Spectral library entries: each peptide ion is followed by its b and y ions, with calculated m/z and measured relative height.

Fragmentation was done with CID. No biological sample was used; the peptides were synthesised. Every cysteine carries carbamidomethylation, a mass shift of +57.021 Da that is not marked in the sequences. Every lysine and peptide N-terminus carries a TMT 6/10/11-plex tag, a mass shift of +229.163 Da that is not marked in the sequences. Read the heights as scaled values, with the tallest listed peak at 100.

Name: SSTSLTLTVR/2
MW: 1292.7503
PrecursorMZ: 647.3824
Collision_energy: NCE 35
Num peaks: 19
274.187 9 y2
317.202 27 b1
375.235 9 y3
395.245 18 y7^2
404.234 27 b2
488.319 27 y4
489.285 18 y9^2
505.282 36 b3
589.367 27 y5
592.314 45 b4
702.451 27 y6
705.398 82 b5
789.483 64 y7
806.446 100 b6
890.531 45 y8
919.530 73 b7
977.563 64 y9
1020.577 73 b8
1119.646 45 b9

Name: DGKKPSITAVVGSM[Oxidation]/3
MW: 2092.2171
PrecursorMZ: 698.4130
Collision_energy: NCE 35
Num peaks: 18
253.085 5 y2
310.107 5 y3
345.197 10 b1
409.175 7 y4
508.244 2 y5
558.871 5 b4^2
650.913 3 b6^2
667.881 12 y11^2
680.328 7 y7
707.455 3 b7^2
757.979 7 b8^2
793.412 33 y8
843.032 100 b10^2
875.021 14 y13^2
880.444 2 y9
892.566 95 b11^2
921.077 36 b12^2
964.593 31 b13^2

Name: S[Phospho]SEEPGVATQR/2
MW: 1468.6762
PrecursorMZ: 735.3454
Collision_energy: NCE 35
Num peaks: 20
303.178 3 y2
397.169 17 b1
404.225 11 y3
475.262 23 y4
484.201 3 b2
537.265 2 y10^2
574.331 6 y5
613.243 27 b3
631.352 6 y6
728.405 100 y7
742.286 44 b4
839.339 9 b5
857.448 43 y8
896.360 4 b6
986.490 12 y9
995.428 17 b7
1066.466 9 b8
1073.522 38 y10
1167.513 1 b9
1295.572 3 b10

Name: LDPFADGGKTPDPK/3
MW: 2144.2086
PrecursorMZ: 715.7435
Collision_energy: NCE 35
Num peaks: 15
343.254 3 b1
376.276 3 y1
458.281 30 b2
473.328 64 y2
629.382 16 y8^2
680.387 4 b9^2
685.408 3 y4
686.895 2 y9^2
722.414 2 y10^2
730.911 5 b10^2
786.456 3 y5
836.951 100 b12^2
844.475 31 y12^2
888.466 16 b6
901.988 2 y13^2

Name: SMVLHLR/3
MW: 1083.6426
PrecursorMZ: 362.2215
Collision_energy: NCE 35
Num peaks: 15
175.119 17 y1
213.135 50 y3^2
269.677 30 y4^2
288.203 41 y2
317.202 7 b1
319.211 23 y5^2
384.731 2 y6^2
399.231 26 b5^2
425.262 100 y3
448.243 38 b2
455.773 4 b6^2
538.346 30 y4
547.311 67 b3
637.414 2 y5
660.395 22 b4

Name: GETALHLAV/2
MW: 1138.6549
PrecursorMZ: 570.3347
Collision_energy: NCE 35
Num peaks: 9
419.735 37 b6^2
439.266 4 y4
476.277 100 b7^2
511.795 41 b8^2
517.282 1 b3
552.350 1 y5
588.319 5 b4
701.403 41 b5
838.462 9 b6

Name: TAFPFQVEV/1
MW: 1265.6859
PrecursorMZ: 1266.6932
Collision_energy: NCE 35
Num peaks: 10
402.255 12 b2
549.323 63 b3
646.376 3 b4
718.377 20 y6
793.445 16 b5
865.445 16 y7
921.503 84 b6
936.483 2 y8
1020.572 100 b7
1149.614 86 b8

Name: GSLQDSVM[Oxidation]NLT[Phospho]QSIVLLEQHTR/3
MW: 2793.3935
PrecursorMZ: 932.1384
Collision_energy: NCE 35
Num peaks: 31
413.226 12 y3
487.308 12 b3
498.285 6 y8^2
541.284 25 y4
598.343 12 y10^2
615.366 19 b4
662.373 12 y11^2
670.327 69 y5
730.393 50 b5
752.880 12 y12^2
783.411 62 y6
809.422 12 y13^2
817.425 31 b6
866.443 25 y14^2
896.495 100 y7
916.494 69 b7
989.495 6 y16^2
995.563 75 y8
1033.011 19 y17^2
1063.529 31 b8
1090.525 6 y18^2
1108.647 25 y9
1154.554 6 y19^2
1177.572 19 b9
1195.679 25 y10
1211.096 19 y20^2
1254.612 6 y21^2
1260.124 6 b20^2
1290.656 31 b10
1310.648 25 b21^2
1323.738 6 y11

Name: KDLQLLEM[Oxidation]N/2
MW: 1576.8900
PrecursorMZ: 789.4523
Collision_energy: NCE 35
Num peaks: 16
280.096 3 y2
472.302 15 b4^2
528.845 30 b5^2
585.387 45 b6^2
587.428 6 b1
635.307 9 y5
649.908 100 b7^2
702.455 33 b2
723.426 45 b8^2
763.365 3 y6
815.539 6 b3
876.450 6 y7
943.598 15 b4
1056.682 18 b5
1169.766 21 b6
1298.808 12 b7

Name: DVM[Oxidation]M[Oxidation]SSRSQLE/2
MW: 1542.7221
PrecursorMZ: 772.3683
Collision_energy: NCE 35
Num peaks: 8
345.197 44 b1
444.266 11 b2
534.754 11 b7^2
578.270 22 b8^2
642.300 44 b9^2
698.842 100 b10^2
719.368 22 y6
1199.539 22 y10

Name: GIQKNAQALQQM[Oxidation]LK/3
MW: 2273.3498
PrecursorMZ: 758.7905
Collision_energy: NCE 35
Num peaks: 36
287.192 2 b1
376.276 56 y1
400.276 7 b2
443.300 5 b4^2
446.760 5 y5^2
489.360 34 y2
500.321 20 b5^2
503.302 10 y6^2
528.334 7 b3
535.840 24 b6^2
538.820 7 y7^2
599.869 54 b7^2
602.850 10 y8^2
635.388 100 b8^2
636.395 34 y3
638.368 2 y9^2
691.930 76 b9^2
695.390 22 y10^2
764.454 12 y4
819.988 95 b11^2
874.019 5 y11^2
885.592 7 b4
892.512 22 y5
893.506 32 b12^2
938.048 7 y12^2
950.048 27 b13^2
994.590 7 y13^2
999.635 2 b5
1005.596 17 y6
1070.672 7 b6
1076.634 5 y7
1198.731 5 b7
1269.768 10 b8
1275.729 2 y9
1382.852 7 b9
1510.911 2 b10

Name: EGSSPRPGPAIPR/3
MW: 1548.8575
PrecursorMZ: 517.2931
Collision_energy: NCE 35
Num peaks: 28
175.119 7 y1
272.172 11 y2
277.176 13 y5^2
354.214 18 y7^2
359.213 11 b1
385.256 5 y3
416.234 4 b2
422.230 97 b6^2
432.264 3 y8^2
456.293 5 y4
470.756 2 b7^2
480.791 15 y9^2
499.267 12 b8^2
503.266 20 b3
524.307 3 y10^2
547.793 1 b9^2
553.346 18 y5
567.823 2 y11^2
583.312 39 b10^2
590.298 43 b4
596.333 30 y12^2
610.367 16 y6
639.854 97 b11^2
687.351 5 b5
688.380 36 b12^2
707.420 100 y7
843.452 1 b6
1165.616 1 b10

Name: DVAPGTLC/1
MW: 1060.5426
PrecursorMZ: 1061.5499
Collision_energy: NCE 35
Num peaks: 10
345.197 29 b1
444.266 45 b2
515.303 100 b3
547.254 47 y5
612.355 4 b4
618.292 14 y6
669.377 11 b5
717.360 1 y7
770.425 43 b6
883.509 63 b7